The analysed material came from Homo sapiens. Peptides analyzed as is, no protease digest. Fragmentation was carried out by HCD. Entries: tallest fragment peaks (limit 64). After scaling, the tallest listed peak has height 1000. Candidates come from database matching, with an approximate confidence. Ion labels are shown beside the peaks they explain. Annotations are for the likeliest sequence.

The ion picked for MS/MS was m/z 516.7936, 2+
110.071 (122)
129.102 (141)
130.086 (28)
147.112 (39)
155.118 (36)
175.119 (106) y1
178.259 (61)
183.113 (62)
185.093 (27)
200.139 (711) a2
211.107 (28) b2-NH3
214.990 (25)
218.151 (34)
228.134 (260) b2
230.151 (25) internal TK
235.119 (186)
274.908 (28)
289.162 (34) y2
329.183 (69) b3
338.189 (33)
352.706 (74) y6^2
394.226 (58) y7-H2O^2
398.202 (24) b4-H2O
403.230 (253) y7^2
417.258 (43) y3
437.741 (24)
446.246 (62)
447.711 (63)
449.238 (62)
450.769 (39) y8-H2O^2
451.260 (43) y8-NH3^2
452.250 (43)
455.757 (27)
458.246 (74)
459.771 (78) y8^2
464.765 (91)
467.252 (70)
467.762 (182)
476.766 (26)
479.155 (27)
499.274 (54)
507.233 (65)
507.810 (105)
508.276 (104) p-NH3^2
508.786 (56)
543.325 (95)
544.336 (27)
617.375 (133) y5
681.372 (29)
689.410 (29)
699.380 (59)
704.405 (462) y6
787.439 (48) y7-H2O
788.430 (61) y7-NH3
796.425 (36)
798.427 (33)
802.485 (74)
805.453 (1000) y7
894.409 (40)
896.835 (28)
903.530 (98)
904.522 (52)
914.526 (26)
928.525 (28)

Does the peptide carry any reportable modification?
No.

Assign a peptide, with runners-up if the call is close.
NLTSVTKNR
Estimated confidence: firm

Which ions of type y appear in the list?
y1, y2, y3, y5, y6, y7 and y8.

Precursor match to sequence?
Calculated m/z: 516.7935; error: +0.3 ppm.

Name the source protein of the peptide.
Huntingtin (HTT, P42858), residues 1404 to 1412.